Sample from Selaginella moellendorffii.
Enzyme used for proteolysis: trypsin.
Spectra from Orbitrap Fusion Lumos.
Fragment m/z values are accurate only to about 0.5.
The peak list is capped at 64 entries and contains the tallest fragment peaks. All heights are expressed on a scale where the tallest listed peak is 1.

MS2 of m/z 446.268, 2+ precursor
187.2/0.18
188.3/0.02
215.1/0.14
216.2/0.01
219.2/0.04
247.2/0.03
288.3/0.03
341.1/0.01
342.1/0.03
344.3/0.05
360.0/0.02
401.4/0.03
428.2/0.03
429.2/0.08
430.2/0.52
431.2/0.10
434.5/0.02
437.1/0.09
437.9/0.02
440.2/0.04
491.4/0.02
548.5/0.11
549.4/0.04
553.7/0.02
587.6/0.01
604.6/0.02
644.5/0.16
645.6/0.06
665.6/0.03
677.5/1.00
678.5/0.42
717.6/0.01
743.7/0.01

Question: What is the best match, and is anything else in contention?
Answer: TIEFLLR
Assignment confidence: 0.99
Next best: -

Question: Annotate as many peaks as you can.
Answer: y(5) 677.5; y(5) M+1 678.5; a(2) 187.2; b(2) 215.1; y(4) 548.5; prec-H2O²⁺ 437.1; b(3) 344.3; y(4) M+1 549.4; y(3) 401.4; y(2) 288.3

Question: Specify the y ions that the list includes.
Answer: y2, y3, y4 and y5.